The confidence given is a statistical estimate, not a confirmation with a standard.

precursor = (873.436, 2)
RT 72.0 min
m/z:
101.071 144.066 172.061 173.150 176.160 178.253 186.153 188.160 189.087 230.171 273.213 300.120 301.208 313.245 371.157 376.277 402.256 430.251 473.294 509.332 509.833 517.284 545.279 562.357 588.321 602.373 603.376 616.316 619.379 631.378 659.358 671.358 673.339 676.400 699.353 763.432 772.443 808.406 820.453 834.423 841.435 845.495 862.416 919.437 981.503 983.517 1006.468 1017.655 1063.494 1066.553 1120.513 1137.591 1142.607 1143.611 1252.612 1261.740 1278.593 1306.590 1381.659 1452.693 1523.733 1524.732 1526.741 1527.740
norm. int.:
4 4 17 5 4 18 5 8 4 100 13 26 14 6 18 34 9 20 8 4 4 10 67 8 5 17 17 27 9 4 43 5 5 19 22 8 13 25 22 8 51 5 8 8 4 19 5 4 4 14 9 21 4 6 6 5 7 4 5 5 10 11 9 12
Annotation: 376.28 (y1 +K(tmt)) | 562.36 (y2 +W) | 619.38 (y3 +G) | 676.40 (y4 +G) | 763.43 (y5 +S) | 820.45 (y6 +G) | 983.52 (y7 +Y) | 301.21 (b1 +(tmt)-A) | 430.25 (b2 +E) | 545.28 (b3 +D) | 616.32 (b4 +A) | 1066.55 (y8-CH4SO) | 1137.59 (y9-CH4SO) | 1252.61 (y10-CH4SO) | 1381.66 (y11-CH4SO) | 699.35 (b5-CH4SO) | 862.42 (b6-CH4SO) | 919.44 (b7-CH4SO) | 1006.47 (b8-CH4SO) | 1063.49 (b9-CH4SO) | 1120.51 (b10-CH4SO) | 1306.59 (b11-CH4SO) | 273.21 (a1) | 402.26 (a2) | 517.28 (a3) | 588.32 (a4) | 841.44 (prec-CH4SO++) | 230.17 (cleaved tag)
Suggested sequence: (tmt)-AEDAM(ox)YGSGGWK(tmt)
Confidence in the match: 99%
Calculated mass: 1744.8496 Da
Share of listed intensity explained: 61%
Cleavages seen: 11 of 11
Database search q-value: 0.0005
Organism: Desulfitobacterium hafniense
Stretches of unproven order: none

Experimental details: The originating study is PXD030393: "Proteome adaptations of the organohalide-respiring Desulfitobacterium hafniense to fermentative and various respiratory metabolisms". Source organism: Desulfitobacterium hafniense DCB-2. Experimental condition: strain: DCB-2; material: cells; extract: OFF-Gel peptide fraction; fraction: 01. Protease used: trypsin. Fragmentation by HCD; spectra measured on Orbitrap Fusion Lumos.